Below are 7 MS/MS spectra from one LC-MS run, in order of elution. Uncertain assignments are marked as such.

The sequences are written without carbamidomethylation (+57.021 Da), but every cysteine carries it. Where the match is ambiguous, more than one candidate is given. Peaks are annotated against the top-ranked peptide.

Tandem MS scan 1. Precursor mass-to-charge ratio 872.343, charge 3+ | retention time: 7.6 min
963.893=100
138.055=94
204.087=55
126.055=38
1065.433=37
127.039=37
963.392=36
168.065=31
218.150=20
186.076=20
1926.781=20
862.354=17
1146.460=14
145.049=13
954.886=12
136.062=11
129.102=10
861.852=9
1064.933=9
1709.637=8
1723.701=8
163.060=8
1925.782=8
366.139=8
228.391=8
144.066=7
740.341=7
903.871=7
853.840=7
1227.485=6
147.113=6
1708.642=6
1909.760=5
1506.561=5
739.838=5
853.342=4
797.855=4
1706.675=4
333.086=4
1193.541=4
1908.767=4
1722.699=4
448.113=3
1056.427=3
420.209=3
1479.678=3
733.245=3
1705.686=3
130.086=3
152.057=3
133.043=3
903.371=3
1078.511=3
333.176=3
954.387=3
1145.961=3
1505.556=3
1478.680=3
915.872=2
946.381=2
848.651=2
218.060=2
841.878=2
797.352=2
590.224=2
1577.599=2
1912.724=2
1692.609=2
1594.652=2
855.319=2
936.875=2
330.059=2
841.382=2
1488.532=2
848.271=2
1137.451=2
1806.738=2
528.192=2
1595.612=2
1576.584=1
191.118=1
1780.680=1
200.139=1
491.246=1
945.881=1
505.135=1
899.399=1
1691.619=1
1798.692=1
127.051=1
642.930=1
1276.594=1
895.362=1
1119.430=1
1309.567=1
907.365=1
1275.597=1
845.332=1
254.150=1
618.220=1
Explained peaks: 147.113 y1; 218.150 y2; 333.176 y3; 420.209 y4; 491.246 y5; 1275.597 y12; 218.060 b2; 333.086 b3; 448.113 b4; 505.135 b5; 618.220 b6; 733.245 b7; 848.271 b8; 1505.556 b14; 1576.584 b15; 129.102 y1-H2O; 130.086 y1-NH3; 200.139 y2-H2O; 1488.532 b14-NH3; 133.043 a1; 590.224 a6; 138.055 HexNAc fragment; 144.066 HexNAc fragment; 168.065 HexNAc-2H2O; 186.076 HexNAc-H2O; 204.087 HexNAc; 366.139 HexHexNAc; 528.192 Hex2HexNAc; 861.852 Y0++; 963.392 Y1++; 1064.933 Y2++; 1145.961 Y3++; 1722.699 Y0; 1925.782 Y1; 862.354 Y0++ isotope; 1276.594 y12 isotope; 1577.599 b15 isotope
First choice: CGDDGIDDRNN[Glycan:HexNAc2Hex3]ASDAK (prob. 90%)
Modifications: an N-glycan of composition HexNAc2Hex3 on N11
Molecular formula: C98H159N25O56S
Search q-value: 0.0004

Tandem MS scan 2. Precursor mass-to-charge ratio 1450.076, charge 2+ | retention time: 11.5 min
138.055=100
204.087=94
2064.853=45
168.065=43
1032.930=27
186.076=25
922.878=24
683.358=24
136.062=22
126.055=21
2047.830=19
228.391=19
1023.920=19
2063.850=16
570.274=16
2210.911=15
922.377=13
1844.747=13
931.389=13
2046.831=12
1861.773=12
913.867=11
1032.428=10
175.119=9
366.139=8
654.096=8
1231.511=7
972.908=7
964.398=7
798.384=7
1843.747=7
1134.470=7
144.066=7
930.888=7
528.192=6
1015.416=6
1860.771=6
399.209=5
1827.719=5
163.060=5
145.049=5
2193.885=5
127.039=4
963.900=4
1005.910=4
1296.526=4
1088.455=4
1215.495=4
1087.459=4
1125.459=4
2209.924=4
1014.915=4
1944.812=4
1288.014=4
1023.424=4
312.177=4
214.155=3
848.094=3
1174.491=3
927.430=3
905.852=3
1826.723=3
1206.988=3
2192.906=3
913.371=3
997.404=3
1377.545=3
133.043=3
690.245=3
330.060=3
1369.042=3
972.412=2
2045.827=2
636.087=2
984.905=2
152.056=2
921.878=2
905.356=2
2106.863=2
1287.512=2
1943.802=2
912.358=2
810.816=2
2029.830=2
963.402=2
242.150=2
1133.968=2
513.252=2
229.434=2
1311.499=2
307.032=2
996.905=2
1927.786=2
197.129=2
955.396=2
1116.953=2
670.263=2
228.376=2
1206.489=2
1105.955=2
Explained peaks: 175.119 y1; 312.177 y2; 399.209 y3; 513.252 y4; 570.274 y5; 683.358 y6; 798.384 y7; 927.430 y8; 1087.459 y9; 1174.491 y10; 1231.511 y11; 242.150 b2; 670.263 b6-NH3; 214.155 a2; 138.055 HexNAc fragment; 144.066 HexNAc fragment; 168.065 HexNAc-2H2O; 186.076 HexNAc-H2O; 204.087 HexNAc; 366.139 HexHexNAc; 528.192 Hex2HexNAc; 930.888 Y0++; 1032.428 Y1++; 1133.968 Y2++; 1206.988 Y2+Fuc++; 1860.771 Y0; 2063.850 Y1; 2209.924 Y1+Fuc; 133.043 imm(C(cam)); 931.389 Y0++ isotope; 1088.455 y9 isotope; 1861.773 Y0 isotope
First choice: QLCNN[Glycan:HexNAc2Hex3Fuc1]GSCEDIGNSHR (prob. 90%)
Modifications: an N-glycan of composition HexNAc2Hex3Fuc1 on N5
Molecular formula: C110H179N29O58S2
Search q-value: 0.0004

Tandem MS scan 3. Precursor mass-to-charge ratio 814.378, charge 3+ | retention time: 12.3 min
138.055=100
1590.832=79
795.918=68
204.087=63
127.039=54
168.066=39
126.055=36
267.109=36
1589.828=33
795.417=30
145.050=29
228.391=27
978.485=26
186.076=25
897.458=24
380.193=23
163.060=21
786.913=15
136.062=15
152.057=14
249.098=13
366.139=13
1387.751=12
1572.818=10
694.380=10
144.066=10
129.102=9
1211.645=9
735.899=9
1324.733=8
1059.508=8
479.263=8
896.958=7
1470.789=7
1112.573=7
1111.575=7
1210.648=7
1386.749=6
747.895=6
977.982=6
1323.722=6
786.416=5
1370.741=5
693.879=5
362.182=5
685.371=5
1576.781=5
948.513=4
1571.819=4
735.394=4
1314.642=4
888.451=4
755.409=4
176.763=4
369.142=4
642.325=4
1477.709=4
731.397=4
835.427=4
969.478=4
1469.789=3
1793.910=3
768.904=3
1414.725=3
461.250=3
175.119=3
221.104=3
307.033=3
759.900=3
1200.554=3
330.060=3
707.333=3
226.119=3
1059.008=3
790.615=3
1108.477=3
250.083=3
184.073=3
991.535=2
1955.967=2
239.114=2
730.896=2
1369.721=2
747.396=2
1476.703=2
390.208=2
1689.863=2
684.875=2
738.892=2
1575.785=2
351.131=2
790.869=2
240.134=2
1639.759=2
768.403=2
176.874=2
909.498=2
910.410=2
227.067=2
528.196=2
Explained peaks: 175.119 y1; 390.208 y3; 267.109 b2; 380.193 b3; 479.263 b4; 240.134 b4++; 642.325 b5; 755.409 b6; 249.098 b2-H2O; 362.182 b3-H2O; 461.250 b4-H2O; 239.114 a2; 138.055 HexNAc fragment; 144.066 HexNAc fragment; 168.066 HexNAc-2H2O; 186.076 HexNAc-H2O; 204.087 HexNAc; 366.139 HexHexNAc; 528.196 Hex2HexNAc; 693.879 Y0++; 795.417 Y1++; 896.958 Y2++; 977.982 Y3++; 1059.008 Y4++; 1386.749 Y0; 1589.828 Y1
First choice: EHIVYLKN[Glycan:HexNAc2Hex4]NTR (prob. 90%)
Modifications: an N-glycan of composition HexNAc2Hex4 on N8
Molecular formula: C101H165N21O48
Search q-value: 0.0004

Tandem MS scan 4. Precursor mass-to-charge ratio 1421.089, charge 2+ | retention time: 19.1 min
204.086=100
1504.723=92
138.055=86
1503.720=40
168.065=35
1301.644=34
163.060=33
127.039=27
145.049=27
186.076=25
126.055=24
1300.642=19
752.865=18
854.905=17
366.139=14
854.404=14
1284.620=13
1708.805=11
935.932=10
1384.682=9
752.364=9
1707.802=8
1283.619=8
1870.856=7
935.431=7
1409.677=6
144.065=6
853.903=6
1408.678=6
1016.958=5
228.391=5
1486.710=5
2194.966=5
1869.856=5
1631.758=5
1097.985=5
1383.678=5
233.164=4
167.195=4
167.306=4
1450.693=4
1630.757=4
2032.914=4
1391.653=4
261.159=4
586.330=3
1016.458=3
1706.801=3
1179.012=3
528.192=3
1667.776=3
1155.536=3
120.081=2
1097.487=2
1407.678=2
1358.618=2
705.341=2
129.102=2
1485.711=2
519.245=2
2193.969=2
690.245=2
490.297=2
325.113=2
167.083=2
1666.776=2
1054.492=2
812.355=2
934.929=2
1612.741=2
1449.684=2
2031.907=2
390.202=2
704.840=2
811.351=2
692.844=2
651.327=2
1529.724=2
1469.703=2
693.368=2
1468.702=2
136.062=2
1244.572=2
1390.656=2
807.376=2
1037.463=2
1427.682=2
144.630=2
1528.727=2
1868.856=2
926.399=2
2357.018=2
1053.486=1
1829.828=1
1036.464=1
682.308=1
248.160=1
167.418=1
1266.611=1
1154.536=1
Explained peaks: 248.160 y2; 490.297 y4; 261.159 b2; 390.202 b3; 519.245 b4; 682.308 b5; 811.351 b6; 1053.486 b8; 1154.536 b9; 129.102 y1-H2O; 1036.464 b8-NH3; 233.164 a2; 138.055 HexNAc fragment; 144.065 HexNAc fragment; 168.065 HexNAc-2H2O; 186.076 HexNAc-H2O; 204.086 HexNAc; 366.139 HexHexNAc; 528.192 Hex2HexNAc; 752.364 Y1++; 853.903 Y2++; 934.929 Y3++; 1300.642 Y0; 1503.720 Y1; 1706.801 Y2; 1868.856 Y3; 120.081 imm(F); 1037.463 b8-NH3 isotope; 1054.492 b8 isotope
First choice: LFEEYEN[Glycan:HexNAc2Hex7]KTK (prob. 90%)
Modifications: an N-glycan of composition HexNAc2Hex7 on N7
Molecular formula: C117H185N15O65
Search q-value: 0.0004

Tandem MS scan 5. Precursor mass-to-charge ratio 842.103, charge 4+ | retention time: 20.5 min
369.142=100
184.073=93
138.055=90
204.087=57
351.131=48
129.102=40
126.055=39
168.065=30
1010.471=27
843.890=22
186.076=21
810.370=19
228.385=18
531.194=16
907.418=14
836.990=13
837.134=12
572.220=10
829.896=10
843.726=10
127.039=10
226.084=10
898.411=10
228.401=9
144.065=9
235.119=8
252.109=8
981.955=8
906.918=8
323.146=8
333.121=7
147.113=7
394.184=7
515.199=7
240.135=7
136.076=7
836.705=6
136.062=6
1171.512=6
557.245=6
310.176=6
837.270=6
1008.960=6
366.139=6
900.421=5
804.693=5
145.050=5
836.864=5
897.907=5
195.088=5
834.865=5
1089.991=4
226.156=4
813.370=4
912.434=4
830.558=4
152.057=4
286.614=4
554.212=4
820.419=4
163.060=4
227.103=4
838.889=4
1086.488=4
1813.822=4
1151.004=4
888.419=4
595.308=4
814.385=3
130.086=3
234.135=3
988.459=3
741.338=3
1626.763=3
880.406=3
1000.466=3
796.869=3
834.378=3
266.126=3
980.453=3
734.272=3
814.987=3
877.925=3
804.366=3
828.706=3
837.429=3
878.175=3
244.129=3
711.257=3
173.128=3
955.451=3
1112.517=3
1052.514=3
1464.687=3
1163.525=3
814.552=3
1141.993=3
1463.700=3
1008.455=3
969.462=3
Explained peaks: -
First choice: unknown

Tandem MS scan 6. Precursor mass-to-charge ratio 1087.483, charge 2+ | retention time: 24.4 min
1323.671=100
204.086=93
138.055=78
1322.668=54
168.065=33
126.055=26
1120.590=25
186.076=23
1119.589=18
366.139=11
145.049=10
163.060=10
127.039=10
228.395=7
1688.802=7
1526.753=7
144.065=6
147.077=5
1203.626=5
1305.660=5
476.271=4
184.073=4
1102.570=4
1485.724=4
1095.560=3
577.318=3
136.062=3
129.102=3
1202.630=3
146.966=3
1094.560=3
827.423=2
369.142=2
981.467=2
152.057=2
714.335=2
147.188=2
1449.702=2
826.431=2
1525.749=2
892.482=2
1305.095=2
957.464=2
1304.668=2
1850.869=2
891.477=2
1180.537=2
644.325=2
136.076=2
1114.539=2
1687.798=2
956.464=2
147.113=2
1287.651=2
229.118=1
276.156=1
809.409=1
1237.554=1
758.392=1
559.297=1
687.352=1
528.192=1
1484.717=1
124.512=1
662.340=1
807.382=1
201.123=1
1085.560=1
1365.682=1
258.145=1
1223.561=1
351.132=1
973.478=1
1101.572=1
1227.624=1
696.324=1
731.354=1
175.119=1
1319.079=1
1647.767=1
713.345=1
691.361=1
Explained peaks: 147.113 y1; 276.156 y2; 476.271 y4; 577.318 y5; 691.361 y6; 891.477 y8; 229.118 b2; 644.325 b6; 731.354 b7; 973.478 b9; 129.102 y1-H2O; 258.145 y2-H2O; 713.345 b7-H2O; 714.335 b7-NH3; 826.431 b8-H2O; 956.464 b9-NH3; 201.123 a2; 138.055 HexNAc fragment; 144.065 HexNAc fragment; 168.065 HexNAc-2H2O; 186.076 HexNAc-H2O; 204.086 HexNAc; 366.139 HexHexNAc; 528.192 Hex2HexNAc; 1119.589 Y0; 1322.668 Y1; 1525.749 Y2; 1687.798 Y3; 892.482 y8 isotope; 1120.590 Y0 isotope
First choice: LDISN[Glycan:HexNAc2Hex4]TSIEK (prob. 90%)
Modifications: an N-glycan of composition HexNAc2Hex4 on N5
Molecular formula: C87H148N14O49
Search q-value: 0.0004

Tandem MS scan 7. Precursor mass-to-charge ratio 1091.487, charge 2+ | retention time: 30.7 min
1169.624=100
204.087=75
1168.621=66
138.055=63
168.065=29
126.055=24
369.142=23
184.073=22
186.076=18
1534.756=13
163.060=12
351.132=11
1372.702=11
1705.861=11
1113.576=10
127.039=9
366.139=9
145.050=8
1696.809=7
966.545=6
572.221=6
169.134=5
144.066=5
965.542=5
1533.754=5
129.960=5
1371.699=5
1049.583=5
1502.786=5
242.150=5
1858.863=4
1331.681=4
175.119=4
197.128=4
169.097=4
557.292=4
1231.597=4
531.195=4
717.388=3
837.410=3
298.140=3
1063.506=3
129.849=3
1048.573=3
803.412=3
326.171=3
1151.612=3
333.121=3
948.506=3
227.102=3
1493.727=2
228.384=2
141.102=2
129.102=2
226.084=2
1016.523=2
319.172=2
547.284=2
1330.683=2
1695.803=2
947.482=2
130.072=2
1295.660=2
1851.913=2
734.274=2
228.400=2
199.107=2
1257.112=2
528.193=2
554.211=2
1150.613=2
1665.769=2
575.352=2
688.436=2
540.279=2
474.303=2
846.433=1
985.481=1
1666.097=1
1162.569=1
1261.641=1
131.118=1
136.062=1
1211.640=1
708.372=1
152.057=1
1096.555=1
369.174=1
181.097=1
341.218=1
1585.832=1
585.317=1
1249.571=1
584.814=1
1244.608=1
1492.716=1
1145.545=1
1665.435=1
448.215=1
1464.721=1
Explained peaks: 175.119 y1; 474.303 y4; 575.352 y5; 688.436 y6; 138.055 HexNAc fragment; 144.066 HexNAc fragment; 168.065 HexNAc-2H2O; 186.076 HexNAc-H2O; 204.087 HexNAc; 366.139 HexHexNAc; 528.193 Hex2HexNAc; 584.814 Y1++; 965.542 Y0; 1168.621 Y1; 1371.699 Y2; 1533.754 Y3; 1695.803 Y4; 585.317 Y1++ isotope
First choice: YN[Glycan:HexNAc2Hex5]ITTVVR (prob. 90%)
Modifications: an N-glycan of composition HexNAc2Hex5 on N2
Molecular formula: C89H148N14O48
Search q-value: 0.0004

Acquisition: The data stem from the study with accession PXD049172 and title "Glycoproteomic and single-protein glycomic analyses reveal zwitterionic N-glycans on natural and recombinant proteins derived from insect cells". Species listed for the study: Spodoptera frugiperda and Trichoplusia ni. Sample details: strain: Sf9; material: whole cell lysate; medium: IPL-41 medium without additives; time: 4 days; extract: tryptic glycopeptides, IP-HILIC enriched; fraction: IP-HILIC fraction 35. The protease here was trypsin. Source instrument: Orbitrap Exploris 480.